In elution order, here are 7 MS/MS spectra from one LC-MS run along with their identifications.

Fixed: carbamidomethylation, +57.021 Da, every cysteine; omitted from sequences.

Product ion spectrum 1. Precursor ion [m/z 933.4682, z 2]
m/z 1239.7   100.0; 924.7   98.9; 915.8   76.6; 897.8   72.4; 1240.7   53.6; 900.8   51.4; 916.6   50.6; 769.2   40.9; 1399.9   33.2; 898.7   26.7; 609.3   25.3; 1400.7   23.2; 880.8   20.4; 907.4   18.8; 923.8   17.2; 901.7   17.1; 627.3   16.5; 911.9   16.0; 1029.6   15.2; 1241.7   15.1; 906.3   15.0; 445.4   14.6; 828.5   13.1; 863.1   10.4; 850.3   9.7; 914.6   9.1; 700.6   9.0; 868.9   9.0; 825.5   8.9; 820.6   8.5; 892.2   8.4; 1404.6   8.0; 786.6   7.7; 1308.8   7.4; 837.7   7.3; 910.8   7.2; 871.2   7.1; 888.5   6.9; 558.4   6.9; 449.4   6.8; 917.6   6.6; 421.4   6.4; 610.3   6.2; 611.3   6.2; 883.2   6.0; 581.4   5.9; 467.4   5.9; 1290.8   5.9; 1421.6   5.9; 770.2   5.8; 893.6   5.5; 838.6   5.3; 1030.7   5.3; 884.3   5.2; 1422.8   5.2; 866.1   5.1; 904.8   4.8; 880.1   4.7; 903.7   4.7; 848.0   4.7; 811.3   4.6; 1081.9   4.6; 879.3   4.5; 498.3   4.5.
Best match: ESLHCPLNEEVIAQAR
Chance of being right: 0.90
Mods: only the fixed ones; Chemical formula: C78H128N24O27S; Intensity explained: 54%; Neutral mass: 1864.922 Da
Fragment ions:
- 1239.7: y11
- 924.7: parent-H2O++
- 915.8: y8
- 1240.7: y11 iso1
- 769.2: y13++
- 1399.9: y12
- 609.3: b5-H2O
- 1400.7: y12 iso1
- 627.3: b5
- 1029.6: y9
- 445.4: y4
- 700.6: y12++
- 868.9: y15++
- 825.5: y14++
- 1404.6: b12-NH3
- 786.6: y7
- 1308.8: b11
- 558.4: y5
- 449.4: b4-H2O
- 610.3: b5-H2O iso1
- 467.4: b4
- 1290.8: b11-H2O
- 1421.6: b12
- 1030.7: y9 iso1
- 1422.8: b12 iso1

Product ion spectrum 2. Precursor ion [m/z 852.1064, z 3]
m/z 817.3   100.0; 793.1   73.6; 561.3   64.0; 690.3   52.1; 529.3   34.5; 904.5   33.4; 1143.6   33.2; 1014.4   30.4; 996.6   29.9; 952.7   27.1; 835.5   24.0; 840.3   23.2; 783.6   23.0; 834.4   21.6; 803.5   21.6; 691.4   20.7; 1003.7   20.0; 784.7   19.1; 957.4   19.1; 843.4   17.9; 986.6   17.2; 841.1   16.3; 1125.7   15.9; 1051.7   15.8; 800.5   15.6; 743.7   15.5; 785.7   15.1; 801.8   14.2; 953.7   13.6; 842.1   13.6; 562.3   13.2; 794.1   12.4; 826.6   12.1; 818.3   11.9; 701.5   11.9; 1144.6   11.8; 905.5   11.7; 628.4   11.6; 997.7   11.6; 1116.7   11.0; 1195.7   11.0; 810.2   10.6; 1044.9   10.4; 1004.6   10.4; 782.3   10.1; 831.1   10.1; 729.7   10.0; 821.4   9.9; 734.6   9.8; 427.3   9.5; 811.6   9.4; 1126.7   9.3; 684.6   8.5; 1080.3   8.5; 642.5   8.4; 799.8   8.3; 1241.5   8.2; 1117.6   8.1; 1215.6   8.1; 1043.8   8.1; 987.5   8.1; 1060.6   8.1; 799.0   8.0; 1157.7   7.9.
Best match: LTQADISEQPAM(ox)TTVVPQVPTSPK
Chance of being right: 0.90
Mods: oxidation on M12; Chemical formula: C110H184N28O39S; Intensity explained: 23%; Neutral mass: 2553.297 Da
Fragment ions:
- 793.1: b15-H2O++
- 529.3: y5 or b5
- 904.5: y17-H2O++
- 952.7: y9
- 835.5: y8-H2O
- 986.6: b9
- 1051.7: y10
- 953.7: y9 iso1
- 628.4: y6
- 427.3: y8++
- 642.5: b6
- 987.5: b9 iso1

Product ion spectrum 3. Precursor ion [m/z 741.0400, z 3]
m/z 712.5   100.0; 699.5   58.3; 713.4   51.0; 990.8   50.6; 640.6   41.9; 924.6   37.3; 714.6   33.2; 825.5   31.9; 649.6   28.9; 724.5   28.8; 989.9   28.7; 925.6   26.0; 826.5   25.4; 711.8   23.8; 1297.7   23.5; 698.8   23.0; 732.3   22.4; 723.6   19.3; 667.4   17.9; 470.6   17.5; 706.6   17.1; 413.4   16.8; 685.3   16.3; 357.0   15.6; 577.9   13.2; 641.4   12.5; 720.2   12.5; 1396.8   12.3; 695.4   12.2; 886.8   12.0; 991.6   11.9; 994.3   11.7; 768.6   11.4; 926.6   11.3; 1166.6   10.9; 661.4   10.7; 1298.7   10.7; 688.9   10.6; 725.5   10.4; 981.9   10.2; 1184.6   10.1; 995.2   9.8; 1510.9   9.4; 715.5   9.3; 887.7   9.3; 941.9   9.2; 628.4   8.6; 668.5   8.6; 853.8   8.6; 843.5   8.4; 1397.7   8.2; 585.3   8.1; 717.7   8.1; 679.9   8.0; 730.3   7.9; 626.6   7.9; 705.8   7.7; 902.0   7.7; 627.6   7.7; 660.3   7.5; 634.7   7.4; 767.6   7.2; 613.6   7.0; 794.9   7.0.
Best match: IEPIDVEEGDSIVLPCNPPK
Chance of being right: 0.90
Mods: only the fixed ones; Chemical formula: C97H157N23O34S; Intensity explained: 39%; Neutral mass: 2220.098 Da
Fragment ions:
- 712.5: y6
- 640.6: b12-H2O++
- 924.6: y8
- 825.5: y7
- 649.6: b12++
- 989.9: b18++ or y18++
- 1297.7: b12
- 667.4: b6
- 413.4: y7++
- 357.0: y6++
- 1396.8: b13
- 695.4: y6-NH3
- 768.6: a7
- 1166.6: b11-H2O
- 1298.7: b12 iso1
- 1184.6: b11
- 941.9: y17++
- 668.5: b6 iso1
- 1397.7: b13 iso1
- 794.9: b15-H2O++

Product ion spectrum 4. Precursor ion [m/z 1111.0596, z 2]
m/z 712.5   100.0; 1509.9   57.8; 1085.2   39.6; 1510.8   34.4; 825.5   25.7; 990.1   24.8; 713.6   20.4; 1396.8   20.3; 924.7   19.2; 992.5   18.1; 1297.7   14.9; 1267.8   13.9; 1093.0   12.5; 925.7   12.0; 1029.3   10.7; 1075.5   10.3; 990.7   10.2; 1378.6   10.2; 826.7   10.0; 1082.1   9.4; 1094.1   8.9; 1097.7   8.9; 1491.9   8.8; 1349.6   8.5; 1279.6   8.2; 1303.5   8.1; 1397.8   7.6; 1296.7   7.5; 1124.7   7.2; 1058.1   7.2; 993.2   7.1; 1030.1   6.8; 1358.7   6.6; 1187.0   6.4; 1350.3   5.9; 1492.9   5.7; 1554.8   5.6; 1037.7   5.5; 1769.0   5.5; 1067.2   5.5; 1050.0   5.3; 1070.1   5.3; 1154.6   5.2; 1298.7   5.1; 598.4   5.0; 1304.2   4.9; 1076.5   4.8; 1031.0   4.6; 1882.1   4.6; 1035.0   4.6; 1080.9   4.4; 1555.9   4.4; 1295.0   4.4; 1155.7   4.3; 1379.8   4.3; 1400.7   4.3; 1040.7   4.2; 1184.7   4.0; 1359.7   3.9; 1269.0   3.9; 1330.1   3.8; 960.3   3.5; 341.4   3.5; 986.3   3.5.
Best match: IEPIDVEEGDSIVLPCNPPK
Chance of being right: 0.99
Mods: only the fixed ones; Chemical formula: C97H157N23O34S; Intensity explained: 58%; Neutral mass: 2220.105 Da
Fragment ions:
- 712.5: y6
- 1509.9: b14
- 1510.8: b14 iso1
- 825.5: y7
- 990.1: y18++
- 1396.8: b13
- 924.7: y8
- 1297.7: b12
- 925.7: y8 iso1
- 1378.6: b13-H2O
- 826.7: y7 iso1
- 1097.7: b10
- 1491.9: b14-H2O
- 1279.6: b12-H2O or y12-NH3
- 1397.8: b13 iso1
- 1296.7: y12
- 1124.7: y10
- 1554.8: y14
- 1037.7: y9
- 1769.0: y16
- 1298.7: b12 iso1
- 598.4: y5-NH3
- 1882.1: y17
- 1555.9: y14 iso1
- 1184.7: b11
- 341.4: y3

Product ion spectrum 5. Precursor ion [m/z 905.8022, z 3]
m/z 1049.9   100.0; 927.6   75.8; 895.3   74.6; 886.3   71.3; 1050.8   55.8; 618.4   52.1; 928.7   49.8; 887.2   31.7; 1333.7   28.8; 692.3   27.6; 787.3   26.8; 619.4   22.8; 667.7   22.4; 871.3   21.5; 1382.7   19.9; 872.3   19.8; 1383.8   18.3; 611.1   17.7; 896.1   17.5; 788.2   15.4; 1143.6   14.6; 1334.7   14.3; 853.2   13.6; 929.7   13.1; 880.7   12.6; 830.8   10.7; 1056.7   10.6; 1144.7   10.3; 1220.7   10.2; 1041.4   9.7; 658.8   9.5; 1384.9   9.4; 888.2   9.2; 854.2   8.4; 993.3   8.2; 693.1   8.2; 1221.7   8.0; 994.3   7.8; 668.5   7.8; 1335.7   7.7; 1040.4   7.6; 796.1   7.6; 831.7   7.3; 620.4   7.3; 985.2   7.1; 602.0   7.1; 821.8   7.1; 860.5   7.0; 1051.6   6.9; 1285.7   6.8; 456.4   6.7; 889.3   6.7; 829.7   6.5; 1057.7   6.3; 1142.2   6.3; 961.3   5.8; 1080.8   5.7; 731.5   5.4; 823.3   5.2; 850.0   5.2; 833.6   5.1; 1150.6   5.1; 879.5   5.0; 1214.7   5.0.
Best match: RGSGSVDETLFALPAASEPVIPSSAEK
Chance of being right: 0.90
Mods: none; Chemical formula: C118H191N31O42; Intensity explained: 56%; Neutral mass: 2714.385 Da
Fragment ions:
- 1049.9: b21++
- 927.6: y9
- 895.3: b18++
- 618.4: y6
- 928.7: y9 iso1
- 1333.7: b13
- 692.3: y14++
- 787.3: b16++
- 619.4: y6 iso1
- 667.7: b13++
- 1382.7: y14
- 1383.8: y14 iso1
- 611.1: b12++
- 1143.6: y11
- 1334.7: b13 iso1
- 830.8: b17++
- 1144.7: y11 iso1
- 1220.7: b25++ or b12
- 658.8: b13-NH3++ or b13-H2O++
- 993.3: b20++
- 1285.7: y13
- 731.5: y7
- 1214.7: y12

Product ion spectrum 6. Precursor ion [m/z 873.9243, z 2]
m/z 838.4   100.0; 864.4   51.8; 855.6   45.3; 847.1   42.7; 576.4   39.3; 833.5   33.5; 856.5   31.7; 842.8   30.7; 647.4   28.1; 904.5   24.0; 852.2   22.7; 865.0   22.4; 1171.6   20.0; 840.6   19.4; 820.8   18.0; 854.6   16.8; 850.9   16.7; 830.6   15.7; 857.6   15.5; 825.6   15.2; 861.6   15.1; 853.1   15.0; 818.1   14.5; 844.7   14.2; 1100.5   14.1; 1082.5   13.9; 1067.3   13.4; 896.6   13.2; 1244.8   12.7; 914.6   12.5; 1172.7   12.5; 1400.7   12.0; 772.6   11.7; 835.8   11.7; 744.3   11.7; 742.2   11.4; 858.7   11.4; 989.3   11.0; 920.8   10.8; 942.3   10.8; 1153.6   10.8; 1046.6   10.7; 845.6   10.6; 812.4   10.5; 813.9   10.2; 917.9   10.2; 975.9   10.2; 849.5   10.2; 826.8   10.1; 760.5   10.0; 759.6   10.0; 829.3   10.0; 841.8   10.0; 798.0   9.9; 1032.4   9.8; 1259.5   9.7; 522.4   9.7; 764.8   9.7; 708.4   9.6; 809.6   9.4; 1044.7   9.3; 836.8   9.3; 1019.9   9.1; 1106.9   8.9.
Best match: TLLSLEDAAWASCGPR
Chance of being right: 0.90
Mods: only the fixed ones; Chemical formula: C75H119N21O25S; Intensity explained: 23%; Neutral mass: 1745.834 Da
Fragment ions:
- 576.4: y5
- 833.5: y7
- 647.4: y6
- 904.5: y8
- 865.0: parent-H2O++
- 825.6: b8-H2O
- 1100.5: b10
- 1082.5: b10-H2O
- 896.6: b9-H2O
- 914.6: b9
- 1400.7: b13-H2O
- 772.6: b7
- 1153.6: b11-H2O

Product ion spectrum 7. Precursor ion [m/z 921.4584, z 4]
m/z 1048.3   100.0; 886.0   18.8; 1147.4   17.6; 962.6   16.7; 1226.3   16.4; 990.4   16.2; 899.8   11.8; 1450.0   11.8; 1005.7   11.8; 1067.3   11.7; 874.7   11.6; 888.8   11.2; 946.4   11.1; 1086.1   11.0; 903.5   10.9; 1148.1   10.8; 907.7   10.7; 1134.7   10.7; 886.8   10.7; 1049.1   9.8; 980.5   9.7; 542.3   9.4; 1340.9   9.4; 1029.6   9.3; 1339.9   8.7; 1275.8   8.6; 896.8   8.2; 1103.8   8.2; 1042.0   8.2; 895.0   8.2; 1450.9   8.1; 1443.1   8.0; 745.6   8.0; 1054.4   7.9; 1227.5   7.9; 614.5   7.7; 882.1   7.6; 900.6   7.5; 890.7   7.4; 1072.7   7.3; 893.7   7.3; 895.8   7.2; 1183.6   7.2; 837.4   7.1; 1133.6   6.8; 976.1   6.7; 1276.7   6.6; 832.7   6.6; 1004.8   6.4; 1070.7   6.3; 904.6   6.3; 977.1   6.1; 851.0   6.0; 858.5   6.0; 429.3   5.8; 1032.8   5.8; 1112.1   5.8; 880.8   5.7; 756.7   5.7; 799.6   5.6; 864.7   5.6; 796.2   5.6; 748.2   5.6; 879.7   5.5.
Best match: LSVEIPCPPPVSEADLSTDEKGEVQMEFIQLPK
Chance of being right: 0.90
Mods: only the fixed ones; Chemical formula: C162H260N38O55S2; Intensity explained: 38%; Neutral mass: 3681.804 Da
Fragment ions:
- 1048.3: y28+++
- 962.6: y26+++
- 1226.3: b23++
- 990.4: y17++
- 1005.7: y8
- 874.7: y7
- 542.3: b5
- 1339.9: b25++
- 1275.8: b24++
- 896.8: b17++ or b8
- 1443.1: y26++
- 745.6: y6
- 1072.7: b10-H2O
- 1004.8: b19++
- 429.3: b4
- 799.6: b7

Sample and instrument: The material is from Mus musculus. The sample: run type: fraction series; material: brain; extract: whole proteome, in-gel tryptic digest; fraction: 3. Cleavage enzyme: trypsin. For these measurements the instrument was LTQ Orbitrap and fragmentation was done by CID. Low-resolution MS/MS; allow 0.5 m/z on fragment masses.